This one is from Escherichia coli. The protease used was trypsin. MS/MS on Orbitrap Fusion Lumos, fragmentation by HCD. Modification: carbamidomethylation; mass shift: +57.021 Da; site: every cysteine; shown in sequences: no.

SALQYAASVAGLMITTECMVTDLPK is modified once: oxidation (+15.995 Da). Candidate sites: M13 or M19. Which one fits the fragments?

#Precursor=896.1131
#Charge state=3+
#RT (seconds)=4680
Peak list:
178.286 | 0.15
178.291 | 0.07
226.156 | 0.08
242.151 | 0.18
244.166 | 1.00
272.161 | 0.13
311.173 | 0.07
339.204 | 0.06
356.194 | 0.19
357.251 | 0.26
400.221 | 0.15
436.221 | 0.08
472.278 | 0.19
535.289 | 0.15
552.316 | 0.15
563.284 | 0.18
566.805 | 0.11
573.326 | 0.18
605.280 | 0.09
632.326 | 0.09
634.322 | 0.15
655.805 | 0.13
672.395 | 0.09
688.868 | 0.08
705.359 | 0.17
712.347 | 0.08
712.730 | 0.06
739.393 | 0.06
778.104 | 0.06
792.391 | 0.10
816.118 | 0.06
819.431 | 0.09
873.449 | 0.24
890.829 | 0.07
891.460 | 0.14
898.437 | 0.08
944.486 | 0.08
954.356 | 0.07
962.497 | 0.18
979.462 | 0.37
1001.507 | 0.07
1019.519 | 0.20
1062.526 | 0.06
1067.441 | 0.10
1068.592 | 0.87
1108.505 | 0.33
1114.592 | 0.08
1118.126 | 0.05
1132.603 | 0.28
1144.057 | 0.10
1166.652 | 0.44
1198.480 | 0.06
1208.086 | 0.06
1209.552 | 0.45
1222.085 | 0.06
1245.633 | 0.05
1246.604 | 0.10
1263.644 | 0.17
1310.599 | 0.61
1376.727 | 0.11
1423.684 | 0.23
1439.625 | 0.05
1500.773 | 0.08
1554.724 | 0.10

The answer is M19, corresponding to SALQYAASVAGLMITTECM(+15.99)VTDLPK. y8 at 979.462, y10 at 1209.552 and y11 at 1310.599 will fit M19 but will not fit M13.

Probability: 99%
Interpreted peaks: 244.166 [y2]; 357.251 [y3]; 472.278 [y4]; 573.326 [y5]; 672.395 [y6]; 819.431 [y7]; 979.462 [y8]; 1108.505 [y9]; 1209.552 [y10]; 605.280 [y10^2+]; 1310.599 [y11]; 655.805 [y11^2+]; 1423.684 [y12]; 712.347 [y12^2+]; 1554.724 [y13]; 898.437 [y16^2+]; 1062.526 [y20^2+]; 1144.057 [y21^2+]; 1208.086 [y22^2+]; 272.161 [b3]; 400.221 [b4]; 563.284 [b5]; 634.322 [b6]; 705.359 [b7]; 792.391 [b8]; 891.460 [b9]; 962.497 [b10]; 1019.519 [b11]; 1132.603 [b12]; 1263.644 [b13]; 1376.727 [b14]; 226.156 [y2-H2O]; 1246.604 [y11-CH4SO]; 873.449 [b9-H2O]; 944.486 [b10-H2O]; 1001.507 [b11-H2O]; 1114.592 [b12-H2O]; 1245.633 [b13-H2O]; 535.289 [a5]
Apparently also in the isolation window: LGANPVPLQLAIGAEEHFTGVVDLVK, 3+, precursor 896.50. Ions: 242.151 [b3]; 356.194 [b4]; 552.316 [b6]; 1500.773 [y14]